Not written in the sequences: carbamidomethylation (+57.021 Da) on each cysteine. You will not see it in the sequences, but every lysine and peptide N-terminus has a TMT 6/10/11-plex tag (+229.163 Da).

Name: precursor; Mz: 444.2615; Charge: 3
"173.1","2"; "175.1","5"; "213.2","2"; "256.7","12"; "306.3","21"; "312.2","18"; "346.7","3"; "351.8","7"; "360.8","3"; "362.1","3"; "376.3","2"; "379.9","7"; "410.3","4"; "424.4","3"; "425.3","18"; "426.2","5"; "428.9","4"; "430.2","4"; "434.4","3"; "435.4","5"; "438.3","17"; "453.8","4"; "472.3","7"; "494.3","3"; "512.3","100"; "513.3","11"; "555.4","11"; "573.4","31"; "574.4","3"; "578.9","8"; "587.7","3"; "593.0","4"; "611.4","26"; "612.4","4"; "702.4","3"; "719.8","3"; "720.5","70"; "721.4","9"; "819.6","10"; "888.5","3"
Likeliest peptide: LETFVSLHR
Match probability: 99%
Elemental formula: C58[13C]4H100N15[15N]O16; Calculated monoisotopic mass: 1329.7608 Da; Matched intensity: 92%; Backbone bonds with an ion: 7 of 8; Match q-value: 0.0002; Protein: Protein fem-1 homolog C (FEM1C, Q96JP0)
Fragment matches:
- y4, 512.3
- b4, 720.5
- b3, 573.4
- y5, 611.4
- y5^2, 306.3
- y2, 312.2
- y3, 425.3
- precursor-18^3, 438.3
- y4^2, 256.7
- b3-18, 555.4
- y4 13C, 513.3
- b5, 819.6
- b4 13C, 721.4
- b8^2, 578.9
- b4-18^2, 351.8
- y6^2, 379.9
- b2, 472.3
- y3 13C, 426.2
- y1, 175.1
- b5^2, 410.3
- y7^2, 430.2
- b6^2, 453.8
- y5 13C, 612.4
- b3 13C, 574.4
- b4-18, 702.4
- b6-18, 888.5
- b4^2, 360.8
- y4-18, 494.3
- y3^2, 213.2

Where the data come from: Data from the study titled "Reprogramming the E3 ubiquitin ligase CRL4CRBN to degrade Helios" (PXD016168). The sample under study is from Homo sapiens. Sample details: run type: fraction series; strain: Jurkat; material: cells; health: T-cell acute lymphoblastic leukemia cell line; time: 4 hours; tmt channels: vehicle (DMSO) x3, ALV1 1 µM, ALV2 1 µM; fraction: 24. The enzyme used for digestion was trypsin. Which instrument and fragmentation? Orbitrap Fusion Lumos and CID. MS2 resolution: low (0.5 m/z tolerance).